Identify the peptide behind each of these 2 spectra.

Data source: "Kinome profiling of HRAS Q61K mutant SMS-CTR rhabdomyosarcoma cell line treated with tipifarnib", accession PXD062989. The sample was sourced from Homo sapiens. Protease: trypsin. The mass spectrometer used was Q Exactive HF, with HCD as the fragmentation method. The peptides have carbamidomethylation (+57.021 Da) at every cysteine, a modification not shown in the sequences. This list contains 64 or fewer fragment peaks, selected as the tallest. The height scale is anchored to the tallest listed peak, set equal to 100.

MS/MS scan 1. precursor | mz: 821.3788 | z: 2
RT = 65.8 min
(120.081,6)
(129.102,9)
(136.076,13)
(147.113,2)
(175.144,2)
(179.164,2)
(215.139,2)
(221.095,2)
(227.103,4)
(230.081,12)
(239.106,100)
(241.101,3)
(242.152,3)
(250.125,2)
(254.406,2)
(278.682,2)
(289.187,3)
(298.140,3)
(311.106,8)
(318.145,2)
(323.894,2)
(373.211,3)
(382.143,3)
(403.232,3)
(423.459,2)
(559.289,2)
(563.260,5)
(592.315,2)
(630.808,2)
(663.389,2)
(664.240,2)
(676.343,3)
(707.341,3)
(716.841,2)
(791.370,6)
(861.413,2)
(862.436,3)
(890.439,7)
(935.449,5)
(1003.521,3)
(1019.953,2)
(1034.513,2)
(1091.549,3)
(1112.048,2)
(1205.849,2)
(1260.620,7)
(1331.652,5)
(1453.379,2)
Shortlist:
1) YM(ox)APEVLDDSINMK [0.99]
Bonds covered: 7 of 13
Ions assigned: 129.102 [y1-H2O], 136.076 [imm Y], 147.113 [y1], 311.106 [b2], 318.145 [b3-CH4SO], 382.143 [b3], 592.315 [y5], 630.808 [y11^2], 707.341 [y6], 935.449 [y8], 1034.513 [y9], 1260.620 [y11], 1331.652 [y12]

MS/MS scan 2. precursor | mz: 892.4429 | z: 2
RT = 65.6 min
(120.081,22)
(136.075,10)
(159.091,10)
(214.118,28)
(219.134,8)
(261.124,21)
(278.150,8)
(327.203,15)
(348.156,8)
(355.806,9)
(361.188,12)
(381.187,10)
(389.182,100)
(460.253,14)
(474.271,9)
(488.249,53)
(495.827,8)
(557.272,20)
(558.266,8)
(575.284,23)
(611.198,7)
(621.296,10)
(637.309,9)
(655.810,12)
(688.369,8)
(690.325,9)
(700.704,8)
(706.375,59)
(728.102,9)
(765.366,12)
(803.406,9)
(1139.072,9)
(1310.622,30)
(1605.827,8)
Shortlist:
1) GGVLFPGTDHIDQWNK [0.90]
Bonds covered: 6 of 15
Ions assigned: 120.081 [imm F], 159.091 [imm W], 214.118 [b3], 327.203 [b4], 474.271 [b5], 558.266 [y4-NH3], 575.284 [y4], 621.296 [internal PGTDHI], 655.810 [y11^2], 690.325 [y5], 803.406 [y6], 1310.622 [y11]